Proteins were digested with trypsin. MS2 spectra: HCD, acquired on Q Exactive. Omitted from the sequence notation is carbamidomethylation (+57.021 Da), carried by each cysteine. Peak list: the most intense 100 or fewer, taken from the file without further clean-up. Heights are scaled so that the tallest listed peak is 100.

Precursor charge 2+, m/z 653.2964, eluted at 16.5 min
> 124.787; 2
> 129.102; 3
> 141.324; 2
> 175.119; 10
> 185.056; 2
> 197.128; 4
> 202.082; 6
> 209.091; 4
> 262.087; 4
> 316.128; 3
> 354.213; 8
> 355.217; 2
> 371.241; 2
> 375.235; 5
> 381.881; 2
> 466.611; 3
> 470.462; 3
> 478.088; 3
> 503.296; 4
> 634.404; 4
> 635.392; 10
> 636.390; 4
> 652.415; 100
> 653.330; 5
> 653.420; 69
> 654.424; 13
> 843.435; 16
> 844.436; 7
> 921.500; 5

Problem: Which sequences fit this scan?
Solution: SNNM(ox)PQDTINR
Chance of being right: 99%

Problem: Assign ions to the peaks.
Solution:
y1 175.119
b2-NH3 185.056
b2 202.082
b3 316.128
y4 503.296
y7 843.435
y7 isotope 844.436

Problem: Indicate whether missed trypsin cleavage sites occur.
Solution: There are none.

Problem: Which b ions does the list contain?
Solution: b2 and b3.

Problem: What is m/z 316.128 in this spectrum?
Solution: That peak, m/z 316.128, is b3: the first 3 residues (SNN), charge 1+.

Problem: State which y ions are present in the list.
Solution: y1, y4 and y7.